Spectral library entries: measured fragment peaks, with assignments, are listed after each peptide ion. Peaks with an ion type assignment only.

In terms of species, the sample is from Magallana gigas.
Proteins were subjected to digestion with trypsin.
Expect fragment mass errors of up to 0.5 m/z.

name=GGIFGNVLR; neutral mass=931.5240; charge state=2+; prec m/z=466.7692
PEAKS
m/z: 175.10, relInt: 101, assignment: y1
m/z: 200.12, relInt: 66, assignment: a3
m/z: 228.18, relInt: 281, assignment: b3
m/z: 288.28, relInt: 173, assignment: y2
m/z: 347.30, relInt: 224, assignment: a4
m/z: 353.41, relInt: 204, assignment: y6++
m/z: 375.29, relInt: 370, assignment: b4
m/z: 376.27, relInt: 62, assignment: b4 isotope
m/z: 387.41, relInt: 85, assignment: y3
m/z: 388.40, relInt: 17, assignment: y3 isotope
m/z: 404.33, relInt: 37, assignment: a5
m/z: 410.00, relInt: 289, assignment: y7++
m/z: 432.29, relInt: 107, assignment: b5
m/z: 433.45, relInt: 25, assignment: b5 isotope
m/z: 457.68, relInt: 205, assignment: precursor-H2O++
m/z: 501.34, relInt: 152, assignment: y4
m/z: 502.36, relInt: 41, assignment: y4 isotope
m/z: 529.27, relInt: 65, assignment: b6-NH3
m/z: 530.25, relInt: 19, assignment: b6-NH3 isotope
m/z: 546.33, relInt: 12, assignment: b6
m/z: 558.38, relInt: 897, assignment: y5
m/z: 559.37, relInt: 252, assignment: y5 isotope
m/z: 628.33, relInt: 128, assignment: b7-NH3
m/z: 629.30, relInt: 44, assignment: b7-NH3 isotope
m/z: 645.39, relInt: 46, assignment: b7
m/z: 646.41, relInt: 20, assignment: b7 isotope
m/z: 705.46, relInt: 999, assignment: y6
m/z: 706.47, relInt: 363, assignment: y6 isotope
m/z: 741.45, relInt: 120, assignment: b8-NH3
m/z: 742.52, relInt: 31, assignment: b8-NH3 isotope
m/z: 758.52, relInt: 71, assignment: b8
m/z: 759.49, relInt: 20, assignment: b8 isotope
END
How sure: secure, 99%

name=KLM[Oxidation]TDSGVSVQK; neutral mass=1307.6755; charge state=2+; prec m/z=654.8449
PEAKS
m/z: 461.29, relInt: 111, assignment: y4
m/z: 577.25, relInt: 135, assignment: a5
m/z: 588.20, relInt: 104, assignment: b5-NH3
m/z: 605.42, relInt: 197, assignment: b5
m/z: 617.45, relInt: 120, assignment: y6
m/z: 645.64, relInt: 999, assignment: precursor-H2O++
m/z: 704.48, relInt: 236, assignment: y7
m/z: 920.47, relInt: 144, assignment: y9
m/z: 1034.44, relInt: 157, assignment: b10
m/z: 1067.51, relInt: 146, assignment: y10
m/z: 1162.58, relInt: 117, assignment: b11
m/z: 1180.58, relInt: 133, assignment: y11
END
How sure: secure, 99%

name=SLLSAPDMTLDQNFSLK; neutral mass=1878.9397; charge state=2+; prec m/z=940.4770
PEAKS
m/z: 314.30, relInt: 24, assignment: b3
m/z: 373.27, relInt: 100, assignment: a4
m/z: 454.28, relInt: 133, assignment: b5-H2O
m/z: 455.33, relInt: 25, assignment: b5-H2O isotope
m/z: 472.29, relInt: 66, assignment: b5
m/z: 569.32, relInt: 385, assignment: b6
m/z: 570.30, relInt: 57, assignment: b6 isotope
m/z: 608.40, relInt: 48, assignment: y5
m/z: 705.05, relInt: 345, assignment: y12++
m/z: 736.40, relInt: 60, assignment: y6
m/z: 740.52, relInt: 137, assignment: y13++
m/z: 783.99, relInt: 98, assignment: y14++
m/z: 797.40, relInt: 27, assignment: b8-H2O
m/z: 815.50, relInt: 36, assignment: b8
m/z: 840.63, relInt: 186, assignment: y15++
m/z: 851.44, relInt: 161, assignment: y7
m/z: 852.43, relInt: 53, assignment: y7 isotope
m/z: 898.38, relInt: 27, assignment: b9-H2O
m/z: 931.60, relInt: 25, assignment: precursor-H2O++
m/z: 964.48, relInt: 93, assignment: y8
m/z: 965.60, relInt: 45, assignment: y8 isotope
m/z: 1029.51, relInt: 24, assignment: b10
m/z: 1065.53, relInt: 127, assignment: y9
m/z: 1066.51, relInt: 69, assignment: y9 isotope
m/z: 1196.59, relInt: 57, assignment: y10
m/z: 1197.68, relInt: 32, assignment: y10 isotope
m/z: 1293.50, relInt: 34, assignment: y11-H2O
m/z: 1311.59, relInt: 128, assignment: y11
m/z: 1312.54, relInt: 68, assignment: y11 isotope
m/z: 1408.66, relInt: 999, assignment: y12
m/z: 1409.66, relInt: 547, assignment: y12 isotope
m/z: 1479.69, relInt: 76, assignment: y13
m/z: 1480.76, relInt: 58, assignment: y13 isotope
m/z: 1533.75, relInt: 35, assignment: b14
m/z: 1566.70, relInt: 58, assignment: y14
m/z: 1567.75, relInt: 53, assignment: y14 isotope
END
How sure: secure, 99%

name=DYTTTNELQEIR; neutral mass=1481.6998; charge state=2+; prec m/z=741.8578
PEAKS
m/z: 417.36, relInt: 216, assignment: y3
m/z: 463.22, relInt: 82, assignment: b4-H2O
m/z: 545.30, relInt: 371, assignment: y4
m/z: 546.31, relInt: 101, assignment: y4 isotope
m/z: 658.41, relInt: 251, assignment: y5
m/z: 732.72, relInt: 999, assignment: precursor-H2O++
m/z: 770.41, relInt: 127, assignment: y6-NH3
m/z: 787.49, relInt: 171, assignment: y6
m/z: 825.34, relInt: 129, assignment: b7
m/z: 901.53, relInt: 333, assignment: y7
m/z: 902.53, relInt: 148, assignment: y7 isotope
m/z: 920.36, relInt: 121, assignment: b8-H2O
m/z: 938.48, relInt: 201, assignment: b8
m/z: 939.64, relInt: 117, assignment: b8 isotope
m/z: 1002.51, relInt: 250, assignment: y8
m/z: 1003.57, relInt: 84, assignment: y8 isotope
m/z: 1066.45, relInt: 132, assignment: b9
m/z: 1103.58, relInt: 194, assignment: y9
m/z: 1104.51, relInt: 86, assignment: y9 isotope
m/z: 1204.68, relInt: 87, assignment: y10
m/z: 1290.56, relInt: 94, assignment: b11-H2O
m/z: 1308.60, relInt: 290, assignment: b11
m/z: 1309.52, relInt: 242, assignment: b11 isotope
END
How sure: secure, 99%

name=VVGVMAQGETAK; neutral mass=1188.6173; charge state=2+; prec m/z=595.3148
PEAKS
m/z: 256.24, relInt: 19, assignment: b3
m/z: 327.33, relInt: 34, assignment: a4
m/z: 355.33, relInt: 33, assignment: b4
m/z: 430.29, relInt: 22, assignment: y4-H2O
m/z: 486.31, relInt: 28, assignment: b5
m/z: 505.31, relInt: 37, assignment: y5
m/z: 557.32, relInt: 23, assignment: b6
m/z: 585.93, relInt: 999, assignment: precursor-H2O++
m/z: 616.32, relInt: 21, assignment: y6-NH3
m/z: 633.35, relInt: 33, assignment: y6
m/z: 687.41, relInt: 37, assignment: y7-NH3
m/z: 704.43, relInt: 72, assignment: y7
m/z: 835.40, relInt: 167, assignment: y8
m/z: 836.40, relInt: 39, assignment: y8 isotope
m/z: 991.48, relInt: 129, assignment: y10
m/z: 992.47, relInt: 41, assignment: y10 isotope
END
How sure: secure, 99%

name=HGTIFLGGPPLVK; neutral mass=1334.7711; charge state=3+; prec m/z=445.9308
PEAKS
m/z: 147.16, relInt: 44, assignment: y1
m/z: 278.84, relInt: 96, assignment: b5++
m/z: 305.92, relInt: 132, assignment: y6++
m/z: 334.44, relInt: 613, assignment: y7++
m/z: 335.39, relInt: 990, assignment: b6++
m/z: 363.91, relInt: 737, assignment: b7++
m/z: 390.98, relInt: 418, assignment: y8++
m/z: 392.44, relInt: 607, assignment: b8++
m/z: 409.19, relInt: 158, assignment: b4
m/z: 410.32, relInt: 34, assignment: b4 isotope
m/z: 464.49, relInt: 39, assignment: y9++
m/z: 553.42, relInt: 371, assignment: y5
m/z: 554.40, relInt: 124, assignment: y5 isotope
m/z: 556.27, relInt: 919, assignment: b5
m/z: 557.32, relInt: 265, assignment: b5 isotope
m/z: 595.56, relInt: 470, assignment: b12++
m/z: 610.44, relInt: 351, assignment: y6
m/z: 611.43, relInt: 103, assignment: y6 isotope
m/z: 667.46, relInt: 999, assignment: y7
m/z: 668.46, relInt: 340, assignment: y7 isotope
m/z: 726.50, relInt: 59, assignment: b7
m/z: 780.64, relInt: 34, assignment: y8
m/z: 783.50, relInt: 35, assignment: b8
END
How sure: secure, 99%